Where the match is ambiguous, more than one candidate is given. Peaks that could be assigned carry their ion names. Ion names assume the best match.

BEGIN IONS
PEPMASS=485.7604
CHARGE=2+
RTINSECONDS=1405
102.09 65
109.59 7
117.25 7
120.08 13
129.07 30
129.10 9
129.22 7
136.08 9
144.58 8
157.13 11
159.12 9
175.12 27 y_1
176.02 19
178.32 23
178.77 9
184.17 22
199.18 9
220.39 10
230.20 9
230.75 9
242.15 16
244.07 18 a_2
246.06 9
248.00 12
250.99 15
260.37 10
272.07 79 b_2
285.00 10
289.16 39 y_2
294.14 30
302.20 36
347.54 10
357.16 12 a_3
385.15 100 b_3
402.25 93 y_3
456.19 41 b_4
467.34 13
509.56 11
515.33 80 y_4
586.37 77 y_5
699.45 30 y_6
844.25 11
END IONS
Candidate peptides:
- (-17.03)-QC(+57.02)LALLNR (secure, 99%)
PTMs: cyclisation to pyroglutamate on the N-terminus and carbamidomethylation on C2; Formula: C41H71N13O12S; Monoisotopic mass: 969.5066 Da; Backbone bonds with an ion: 6 of 7; Measured neutral mass: 969.506 Da

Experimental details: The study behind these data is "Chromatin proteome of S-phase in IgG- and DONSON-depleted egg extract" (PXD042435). The sample comes from Xenopus laevis. Experimental condition: material: egg extract replicating chromatin; fraction: band 03. Proteins were cut into peptides with trypsin. MS instrument: Orbitrap Fusion Lumos.